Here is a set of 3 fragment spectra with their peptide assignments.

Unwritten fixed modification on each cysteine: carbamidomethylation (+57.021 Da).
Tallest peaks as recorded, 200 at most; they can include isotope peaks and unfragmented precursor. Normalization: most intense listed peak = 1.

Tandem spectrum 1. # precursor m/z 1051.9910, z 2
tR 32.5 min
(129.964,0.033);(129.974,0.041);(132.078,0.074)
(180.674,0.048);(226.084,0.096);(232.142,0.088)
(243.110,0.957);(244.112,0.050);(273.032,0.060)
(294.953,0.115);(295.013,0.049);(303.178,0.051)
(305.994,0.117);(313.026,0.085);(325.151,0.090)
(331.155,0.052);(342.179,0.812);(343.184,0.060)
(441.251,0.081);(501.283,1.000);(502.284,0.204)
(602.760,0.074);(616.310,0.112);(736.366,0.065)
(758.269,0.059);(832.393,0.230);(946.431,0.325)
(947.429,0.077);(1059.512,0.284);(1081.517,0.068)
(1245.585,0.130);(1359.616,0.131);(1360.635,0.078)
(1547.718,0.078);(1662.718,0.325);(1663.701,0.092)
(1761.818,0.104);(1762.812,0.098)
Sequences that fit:
- (+43.01)-VQVVSSTNGELNTDDPTAGR - high, 90%
PTMs: carbamylation on the N-terminus; Elemental formula: C84H139N27O36
Fragment annotation:
y2+	232.142
y3+	303.178
y5+	501.283
y6+	616.310
y8+	832.393
y9+	946.431
y10+	1059.512
y12+	1245.585
y13+	1359.616
y15+	1547.718
y5+ isotope	502.284
y9+ isotope	947.429

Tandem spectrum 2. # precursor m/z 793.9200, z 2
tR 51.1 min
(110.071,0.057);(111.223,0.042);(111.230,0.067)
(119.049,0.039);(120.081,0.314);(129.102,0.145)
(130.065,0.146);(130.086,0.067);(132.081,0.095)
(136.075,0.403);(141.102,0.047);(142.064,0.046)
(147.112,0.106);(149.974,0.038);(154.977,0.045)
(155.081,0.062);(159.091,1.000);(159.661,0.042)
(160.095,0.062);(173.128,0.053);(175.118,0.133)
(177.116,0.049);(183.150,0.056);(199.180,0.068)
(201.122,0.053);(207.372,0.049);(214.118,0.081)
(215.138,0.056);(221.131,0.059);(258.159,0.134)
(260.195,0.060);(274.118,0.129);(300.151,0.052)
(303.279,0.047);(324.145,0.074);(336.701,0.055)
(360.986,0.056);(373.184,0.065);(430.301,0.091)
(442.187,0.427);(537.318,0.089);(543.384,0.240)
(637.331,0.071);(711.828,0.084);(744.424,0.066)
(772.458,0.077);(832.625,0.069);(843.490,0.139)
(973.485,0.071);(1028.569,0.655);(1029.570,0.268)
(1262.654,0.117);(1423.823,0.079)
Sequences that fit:
- WSWVGQANDIGLLK - very high, 99%
PTMs: none; Elemental formula: C74H111N19O20
Fragment annotation:
y1+	147.112
y2+	260.195
y4+	430.301
y5+	543.384
y7+	772.458
y8+	843.490
y10+	1028.569
b2+	274.118
y1-H2O+	129.102
y1-NH3+	130.086
b3-H2O+	442.187
internal SWV	373.184
W immonium	159.091
W immonium isotope	160.095
y10+ isotope	1029.570

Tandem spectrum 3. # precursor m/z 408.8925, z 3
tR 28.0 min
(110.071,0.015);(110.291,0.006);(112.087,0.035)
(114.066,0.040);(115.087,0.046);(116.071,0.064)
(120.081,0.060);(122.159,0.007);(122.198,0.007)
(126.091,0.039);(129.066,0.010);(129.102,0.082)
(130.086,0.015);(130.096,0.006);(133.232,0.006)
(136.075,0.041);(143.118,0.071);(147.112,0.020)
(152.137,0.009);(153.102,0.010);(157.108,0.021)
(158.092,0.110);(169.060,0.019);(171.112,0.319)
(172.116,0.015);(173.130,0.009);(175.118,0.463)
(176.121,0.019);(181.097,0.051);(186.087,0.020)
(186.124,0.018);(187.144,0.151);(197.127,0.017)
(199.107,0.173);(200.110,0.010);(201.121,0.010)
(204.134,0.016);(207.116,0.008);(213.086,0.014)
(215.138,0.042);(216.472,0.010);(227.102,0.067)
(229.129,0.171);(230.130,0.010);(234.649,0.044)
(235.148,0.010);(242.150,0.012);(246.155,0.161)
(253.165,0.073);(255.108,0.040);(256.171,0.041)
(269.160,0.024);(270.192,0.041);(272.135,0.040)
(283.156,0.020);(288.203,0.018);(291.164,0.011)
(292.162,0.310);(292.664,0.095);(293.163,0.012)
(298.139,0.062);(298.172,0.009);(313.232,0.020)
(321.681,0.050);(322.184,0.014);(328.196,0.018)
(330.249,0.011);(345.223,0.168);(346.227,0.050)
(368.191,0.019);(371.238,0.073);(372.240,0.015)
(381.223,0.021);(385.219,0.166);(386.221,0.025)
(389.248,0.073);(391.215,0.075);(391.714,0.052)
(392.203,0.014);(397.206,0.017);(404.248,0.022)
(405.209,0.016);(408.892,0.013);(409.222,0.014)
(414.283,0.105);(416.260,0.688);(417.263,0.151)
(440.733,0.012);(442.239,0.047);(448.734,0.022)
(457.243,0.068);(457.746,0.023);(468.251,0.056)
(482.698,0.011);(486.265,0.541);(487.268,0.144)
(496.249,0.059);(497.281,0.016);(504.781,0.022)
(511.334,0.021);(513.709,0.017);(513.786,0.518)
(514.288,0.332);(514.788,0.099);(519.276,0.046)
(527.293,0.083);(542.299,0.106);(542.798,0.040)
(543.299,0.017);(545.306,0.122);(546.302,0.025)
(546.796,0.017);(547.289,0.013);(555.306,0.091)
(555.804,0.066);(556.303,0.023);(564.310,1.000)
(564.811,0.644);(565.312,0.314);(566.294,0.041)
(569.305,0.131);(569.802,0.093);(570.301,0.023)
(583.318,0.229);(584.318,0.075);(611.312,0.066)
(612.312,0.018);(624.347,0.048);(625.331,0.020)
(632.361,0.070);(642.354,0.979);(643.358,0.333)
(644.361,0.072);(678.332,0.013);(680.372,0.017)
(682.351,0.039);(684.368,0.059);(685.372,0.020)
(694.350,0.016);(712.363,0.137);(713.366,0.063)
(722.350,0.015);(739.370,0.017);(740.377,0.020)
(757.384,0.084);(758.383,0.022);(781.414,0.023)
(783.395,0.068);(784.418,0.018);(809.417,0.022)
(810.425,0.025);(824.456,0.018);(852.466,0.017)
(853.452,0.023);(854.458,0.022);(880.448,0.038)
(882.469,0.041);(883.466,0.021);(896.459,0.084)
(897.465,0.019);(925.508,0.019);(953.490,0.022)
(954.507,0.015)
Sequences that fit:
- PTLRDPEAVAR - very high, 99%
PTMs: none; Elemental formula: C52H89N17O17
Fragment annotation:
y1+	175.118
y2+	246.155
y3+	345.223
y4+	416.260
y5+	545.306
y6+	642.354
y6++	321.681
y7+	757.384
y8++	457.243
y9++	513.786
y10++	564.310
b2+	199.107
b4++	234.649
b5+	583.318
b5++	292.162
b6+	680.372
b7+	809.417
b7++	405.209
b8+	880.448
b8++	440.733
y1-H2O+	157.108
y1-NH3+	158.092
y2-NH3+	229.129
y3-NH3+	328.196
y5-H2O+	527.293
y6-H2O+	624.347
y6-NH3+	625.331
y7-H2O+	739.370
y8-NH3+	896.459
y8-NH3++	448.734
y9-H2O++	504.781
y10-H2O++	555.306
b2-H2O+	181.097
b5-NH3+	566.294
b5-H2O++	283.156
a2+	171.112
a7+	781.414
p+++	408.892
internal TL-CO	187.144
internal TL-H2O	197.127
internal DP	213.086
internal TL	215.138
internal PE	227.102
internal AVA	242.150
internal LR	270.192
internal RD	272.135
internal PEA	298.139
internal TLR	371.238
internal LRD	385.219
internal PEAV	397.206
internal TLRD	486.265
R-NH3 immonium	112.087
a2+ isotope	172.116
y1+ isotope	176.121
b2+ isotope	200.110
y2-NH3+ isotope	230.130
b4++ isotope	235.148
b5++ isotope	292.664
b5++ 2nd isotope	293.163
y6++ isotope	322.184
y3+ isotope	346.227
internal TLR isotope	372.240
internal LRD isotope	386.221
p+++ isotope	409.222
y4+ isotope	417.263
y8++ isotope	457.746
internal TLRD isotope	487.268
y9++ isotope	514.288
y9++ 2nd isotope	514.788
y10-H2O++ isotope	555.804
y10-H2O++ 2nd isotope	556.303
y10++ isotope	564.811
y10++ 2nd isotope	565.312
b5+ isotope	584.318
y6+ isotope	643.358
y6+ 2nd isotope	644.361
y7+ isotope	758.383
y8-NH3+ isotope	897.465

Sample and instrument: organism=Homo sapiens. The data were collected using HCD fragmentation.